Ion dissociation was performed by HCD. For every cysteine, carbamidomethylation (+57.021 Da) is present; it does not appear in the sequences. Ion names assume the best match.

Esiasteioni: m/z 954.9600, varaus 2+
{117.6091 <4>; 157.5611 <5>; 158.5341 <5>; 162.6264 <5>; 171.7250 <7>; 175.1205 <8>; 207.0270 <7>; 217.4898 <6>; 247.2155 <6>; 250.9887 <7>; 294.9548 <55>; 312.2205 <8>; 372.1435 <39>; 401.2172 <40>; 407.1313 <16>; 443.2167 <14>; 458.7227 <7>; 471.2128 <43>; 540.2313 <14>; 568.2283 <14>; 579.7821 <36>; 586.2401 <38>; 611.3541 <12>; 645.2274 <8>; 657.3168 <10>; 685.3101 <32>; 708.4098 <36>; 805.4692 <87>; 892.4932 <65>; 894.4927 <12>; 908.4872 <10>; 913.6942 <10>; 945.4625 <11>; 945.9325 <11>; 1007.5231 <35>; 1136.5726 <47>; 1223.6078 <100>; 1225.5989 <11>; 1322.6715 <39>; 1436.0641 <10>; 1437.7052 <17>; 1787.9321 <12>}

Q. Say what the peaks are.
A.
  175.1205 y1
  401.2172 y3
  611.3541 y5
  708.4098 y6
  805.4692 y7
  892.4932 y8
  1007.5231 y9
  1136.5726 y10
  1223.6078 y11
  1322.6715 y12
  1437.7052 y13

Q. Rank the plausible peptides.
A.
* EKDVDVSEDSPPPLPER (prob. 0.90)

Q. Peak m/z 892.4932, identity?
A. Ion: y8. m/z: 892.4932. Corresponds to the last 8 residues (SPPPLPER), charge 1+.

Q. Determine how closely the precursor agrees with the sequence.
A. From the calculated m/z, 954.9629, an error of -3.0 ppm follows.